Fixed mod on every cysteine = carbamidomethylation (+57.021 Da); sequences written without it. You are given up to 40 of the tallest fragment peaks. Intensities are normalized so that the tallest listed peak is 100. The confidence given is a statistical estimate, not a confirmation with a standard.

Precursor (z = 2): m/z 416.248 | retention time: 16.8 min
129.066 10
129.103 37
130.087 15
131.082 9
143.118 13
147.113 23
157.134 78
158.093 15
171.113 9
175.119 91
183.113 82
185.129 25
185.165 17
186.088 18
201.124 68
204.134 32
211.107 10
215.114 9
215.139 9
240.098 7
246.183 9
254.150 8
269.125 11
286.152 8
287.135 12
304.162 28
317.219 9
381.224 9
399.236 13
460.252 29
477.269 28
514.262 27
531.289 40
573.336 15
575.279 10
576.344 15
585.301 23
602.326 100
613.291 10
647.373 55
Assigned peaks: [(147.113, "y1 +K"), (246.183, "y2 +V"), (477.269, "y5 +GSS"), (576.344, "y6 +V"), (647.373, "y7 +A"), (185.129, "b2 +AI"), (129.103, "y1-H2O"), (130.087, "y1-NH3"), (157.134, "a2")]
Shortlist:
- AIAVGSSVK (90%)
Elemental formula: C36H66N10O12; Matched intensity: 28%; Cleavages seen: 5 of 8; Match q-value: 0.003; Stretches of unproven order: A1-I2, G5-S7

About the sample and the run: The sample is from Moorella thermoacetica ATCC 39073. The sample: strain: ATCC 39073. Enzymatic digestion was performed using trypsin. Spectra from Orbitrap Fusion Lumos, fragmentation method HCD.